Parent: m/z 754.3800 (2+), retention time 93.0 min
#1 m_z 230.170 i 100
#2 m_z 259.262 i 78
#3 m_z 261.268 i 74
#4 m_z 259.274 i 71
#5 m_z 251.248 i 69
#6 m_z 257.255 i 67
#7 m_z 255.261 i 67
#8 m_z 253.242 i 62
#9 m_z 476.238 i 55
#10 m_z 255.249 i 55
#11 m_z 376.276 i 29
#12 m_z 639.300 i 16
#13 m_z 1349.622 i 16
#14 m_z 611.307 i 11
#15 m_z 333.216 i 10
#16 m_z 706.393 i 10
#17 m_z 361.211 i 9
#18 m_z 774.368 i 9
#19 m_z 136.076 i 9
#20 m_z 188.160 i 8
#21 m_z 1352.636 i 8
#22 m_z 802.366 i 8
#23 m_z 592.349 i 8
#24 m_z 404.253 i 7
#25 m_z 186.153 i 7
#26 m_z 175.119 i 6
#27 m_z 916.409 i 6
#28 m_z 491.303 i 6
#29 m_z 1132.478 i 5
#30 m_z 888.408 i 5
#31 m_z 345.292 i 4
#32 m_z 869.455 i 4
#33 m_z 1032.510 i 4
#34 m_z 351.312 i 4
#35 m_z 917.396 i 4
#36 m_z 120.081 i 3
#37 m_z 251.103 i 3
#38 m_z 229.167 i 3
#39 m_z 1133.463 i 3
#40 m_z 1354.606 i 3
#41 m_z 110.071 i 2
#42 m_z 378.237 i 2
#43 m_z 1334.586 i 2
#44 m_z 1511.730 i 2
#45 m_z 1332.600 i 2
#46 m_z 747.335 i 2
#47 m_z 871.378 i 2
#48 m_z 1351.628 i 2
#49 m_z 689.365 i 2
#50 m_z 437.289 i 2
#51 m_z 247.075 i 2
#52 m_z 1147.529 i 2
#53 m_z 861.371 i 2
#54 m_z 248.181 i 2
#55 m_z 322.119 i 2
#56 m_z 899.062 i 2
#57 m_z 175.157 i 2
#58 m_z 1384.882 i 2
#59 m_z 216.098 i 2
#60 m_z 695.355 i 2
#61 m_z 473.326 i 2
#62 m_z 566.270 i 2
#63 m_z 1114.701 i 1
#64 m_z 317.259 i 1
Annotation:
376.28: y1
491.30: y2
592.35: y3
706.39: y4
869.46: y5
1032.51: y6
361.21: b1
476.24: b2
639.30: b3
802.37: b4
916.41: b5
1132.48: b7
689.37: y4-17
333.22: a1
611.31: a3
774.37: a4
888.41: a5
136.08: imm Y
230.17: cleaved tag
Top candidate: [TMT6plex]-MDYYNTDK[TMT6plex]
Posterior probability: 99%
Calculated mass: 1506.7430 Da
Precursor error: +1.6 ppm
Matched intensity: 31%
Backbone bonds with an ion: 7 of 7
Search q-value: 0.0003
Protein's organism: Mytilus galloprovincialis

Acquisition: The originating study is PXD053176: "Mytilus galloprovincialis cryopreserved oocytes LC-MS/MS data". Species of origin: Mytilus galloprovincialis. Sample details: material: oocytes; multiplexed conditions: seawater control, DMSO 1.5 M, ethylene glycol 1.5 M, each cryoprotectant with flash freezing or monitored slow freezing; fraction: 4. The proteins had been digested by trypsin. The experiment used LTQ Orbitrap Elite as its mass spectrometer.